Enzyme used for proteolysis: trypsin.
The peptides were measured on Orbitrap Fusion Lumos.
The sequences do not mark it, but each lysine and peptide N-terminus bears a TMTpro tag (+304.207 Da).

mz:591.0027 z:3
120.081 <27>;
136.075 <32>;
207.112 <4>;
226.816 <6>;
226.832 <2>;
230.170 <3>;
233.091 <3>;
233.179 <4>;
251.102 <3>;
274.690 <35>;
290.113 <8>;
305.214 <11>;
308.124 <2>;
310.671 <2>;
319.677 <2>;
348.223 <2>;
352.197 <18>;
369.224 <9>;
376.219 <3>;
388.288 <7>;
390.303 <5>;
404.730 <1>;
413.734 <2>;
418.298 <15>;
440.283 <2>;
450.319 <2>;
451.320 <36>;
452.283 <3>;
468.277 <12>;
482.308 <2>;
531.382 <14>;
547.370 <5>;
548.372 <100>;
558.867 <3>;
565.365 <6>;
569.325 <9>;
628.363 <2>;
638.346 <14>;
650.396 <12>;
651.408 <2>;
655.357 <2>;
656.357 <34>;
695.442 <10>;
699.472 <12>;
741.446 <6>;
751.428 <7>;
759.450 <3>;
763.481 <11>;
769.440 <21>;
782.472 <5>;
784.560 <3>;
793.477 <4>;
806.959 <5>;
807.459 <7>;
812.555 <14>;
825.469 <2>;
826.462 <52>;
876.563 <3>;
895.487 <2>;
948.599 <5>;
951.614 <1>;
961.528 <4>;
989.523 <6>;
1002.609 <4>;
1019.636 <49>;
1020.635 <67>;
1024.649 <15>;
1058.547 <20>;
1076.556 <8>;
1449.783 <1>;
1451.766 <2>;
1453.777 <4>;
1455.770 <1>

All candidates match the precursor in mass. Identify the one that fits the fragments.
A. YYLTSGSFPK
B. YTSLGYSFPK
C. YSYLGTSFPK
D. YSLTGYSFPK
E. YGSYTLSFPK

Answer B: YTSLGYSFPK. Matched b and y ion counts: 9 for A, 13 for B, 9 for C, 11 for D and 9 for E.

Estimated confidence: firm, 99%
Fragment matches:
y2 548.372
b5 826.462
y1 451.320
y2++ 274.690
b3 656.357
imm. Y 136.075
imm. F 120.081
b4 769.440
b7-H2O 1058.547
b3-H2O 638.346
b1 468.277
intact tag 305.214
y3 695.442
b2 569.325
b7 1076.556
internal-GYS-H2O 290.113
b4-H2O 751.428
b6 989.523
a4 741.446
y4 782.472
a6 961.528
internal-YS-H2O 233.091
internal-YS 251.102
internal-GYS 308.124
a1 440.283
y3++ 348.223
a3 628.363
Probable second peptide in the scan: ILPALPPR [z=2] - y3 369.224, y4 482.308, b2 531.382, y6 650.396, b4 699.472, y7 763.481, b5 812.555